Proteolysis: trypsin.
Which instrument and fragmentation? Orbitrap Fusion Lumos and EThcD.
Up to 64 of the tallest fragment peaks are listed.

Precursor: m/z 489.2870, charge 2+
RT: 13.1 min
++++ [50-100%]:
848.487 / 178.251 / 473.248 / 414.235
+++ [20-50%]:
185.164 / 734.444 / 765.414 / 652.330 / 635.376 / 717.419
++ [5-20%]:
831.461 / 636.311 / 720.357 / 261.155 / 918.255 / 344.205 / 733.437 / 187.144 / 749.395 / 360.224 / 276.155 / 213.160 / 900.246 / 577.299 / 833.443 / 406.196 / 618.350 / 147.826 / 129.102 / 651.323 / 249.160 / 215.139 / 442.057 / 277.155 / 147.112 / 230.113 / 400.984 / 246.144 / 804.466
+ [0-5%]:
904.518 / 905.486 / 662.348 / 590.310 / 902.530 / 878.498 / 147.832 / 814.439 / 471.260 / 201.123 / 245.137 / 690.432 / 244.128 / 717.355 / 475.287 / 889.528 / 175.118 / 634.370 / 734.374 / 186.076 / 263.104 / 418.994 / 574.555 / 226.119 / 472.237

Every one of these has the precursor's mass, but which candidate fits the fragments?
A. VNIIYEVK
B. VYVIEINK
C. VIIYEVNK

Selected: C, VIIYEVNK.

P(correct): 0.99
Peak assignments:
147.112  y1
261.155  y2
360.224  y3
652.330  y5
765.414  y6
878.498  y7
245.137  z2
344.205  z3
473.248  z4
636.311  z5
749.395  z6
213.160  b2
618.350  b5
717.419  b6
831.461  b7
635.376  c5
734.444  c6
848.487  c7
129.102  y1-18
244.128  y2-17
471.260  y4-18
472.237  y4-17
246.144  z2+1
814.439  b7-17
634.370  c5-1
733.437  c6-1
185.164  a2
249.160  internal-IY-28
277.155  internal-IY
406.196  internal-IYE